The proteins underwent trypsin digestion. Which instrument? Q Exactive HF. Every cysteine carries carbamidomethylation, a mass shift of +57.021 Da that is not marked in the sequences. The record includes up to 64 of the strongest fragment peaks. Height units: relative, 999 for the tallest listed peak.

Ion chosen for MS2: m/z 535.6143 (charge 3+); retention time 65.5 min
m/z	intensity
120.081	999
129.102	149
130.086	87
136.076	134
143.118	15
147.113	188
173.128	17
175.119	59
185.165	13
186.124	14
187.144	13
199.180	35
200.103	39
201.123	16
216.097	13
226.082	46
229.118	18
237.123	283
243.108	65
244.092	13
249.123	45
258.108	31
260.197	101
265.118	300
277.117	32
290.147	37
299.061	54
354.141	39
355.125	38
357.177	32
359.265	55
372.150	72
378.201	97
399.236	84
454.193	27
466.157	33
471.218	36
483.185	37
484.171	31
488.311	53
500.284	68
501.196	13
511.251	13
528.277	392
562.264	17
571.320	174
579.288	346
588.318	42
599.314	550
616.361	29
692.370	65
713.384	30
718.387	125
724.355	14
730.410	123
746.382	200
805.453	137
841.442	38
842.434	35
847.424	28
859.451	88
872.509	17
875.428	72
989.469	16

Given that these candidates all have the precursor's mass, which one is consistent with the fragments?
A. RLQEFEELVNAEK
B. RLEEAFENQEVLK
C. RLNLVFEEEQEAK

B fits best.

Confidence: almost certain
Peak annotations:
  120.081 imm. F
  129.102 y1-H2O
  130.086 y1-NH3
  147.113 y1
  201.123 EV-CO internal
  216.097 EN-CO internal
  226.082 EN-H2O internal
  229.118 EV internal
  243.108 NQ internal
  244.092 EN internal
  249.123 FE-CO internal
  258.108 QE internal
  260.197 y2
  277.117 FE internal
  354.141 ENQ-H2O internal
  357.177 QEV internal
  359.265 y3
  372.150 ENQ internal
  399.236 b3
  471.218 NQEV internal
  488.311 y4
  500.284 a4
  501.196 ENQE internal
  511.251 b4-NH3
  528.277 b4
  571.320 a5
  599.314 b5
  616.361 y5
  713.384 y6-NH3
  718.387 a6
  730.410 y6
  746.382 b6
  841.442 y7-H2O
  859.451 y7
  875.428 b7
  989.469 b8